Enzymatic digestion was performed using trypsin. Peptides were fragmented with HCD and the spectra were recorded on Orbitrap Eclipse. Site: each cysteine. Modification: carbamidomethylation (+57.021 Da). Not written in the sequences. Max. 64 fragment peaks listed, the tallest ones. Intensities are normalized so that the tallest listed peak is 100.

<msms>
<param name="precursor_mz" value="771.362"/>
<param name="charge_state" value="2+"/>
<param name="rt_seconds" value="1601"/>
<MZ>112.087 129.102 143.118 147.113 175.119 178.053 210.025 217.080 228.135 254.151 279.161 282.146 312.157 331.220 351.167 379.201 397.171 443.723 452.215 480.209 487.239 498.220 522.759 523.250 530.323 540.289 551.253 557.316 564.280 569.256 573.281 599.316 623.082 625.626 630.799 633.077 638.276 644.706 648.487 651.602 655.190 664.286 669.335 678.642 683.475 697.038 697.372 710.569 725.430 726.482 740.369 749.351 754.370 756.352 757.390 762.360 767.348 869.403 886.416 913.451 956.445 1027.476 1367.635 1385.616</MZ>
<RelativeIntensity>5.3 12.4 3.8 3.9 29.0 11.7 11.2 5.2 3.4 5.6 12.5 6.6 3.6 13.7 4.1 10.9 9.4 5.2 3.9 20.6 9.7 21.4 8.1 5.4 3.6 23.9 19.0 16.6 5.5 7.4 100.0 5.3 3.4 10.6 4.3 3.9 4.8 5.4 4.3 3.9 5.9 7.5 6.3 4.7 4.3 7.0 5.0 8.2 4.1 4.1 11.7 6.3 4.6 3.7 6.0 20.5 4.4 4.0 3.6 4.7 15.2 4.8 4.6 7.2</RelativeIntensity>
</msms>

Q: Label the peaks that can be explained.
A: imm. R-NH3 at 112.087 | y1 at 175.119 | int(DT) at 217.080 | a3 at 254.151 | b3 at 282.146 | y2 at 331.220 | b4 at 397.171 | y7 2+ at 443.723 | b5-H2O at 480.209 | y8 2+ at 487.239 | b5 at 498.220 | y9 2+ at 522.759 | y4-NH3 at 540.289 | b6-H2O at 551.253 | y4 at 557.316 | y10-H2O 2+ at 564.280 | b6 at 569.256 | y10 2+ at 573.281 | y11 2+ at 630.799 | b7-H2O at 638.276 | y5-NH3 at 669.335 | y6-NH3 at 740.369 | y6 at 757.390 | p-H2O 2+ at 762.360 | y7-NH3 at 869.403 | y8-NH3 at 956.445 | y9-NH3 at 1027.476

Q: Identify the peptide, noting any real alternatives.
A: (-17.03)-QGLDTASEAEPERR
Reliability: firm

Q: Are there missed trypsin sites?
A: missed=1; after R13.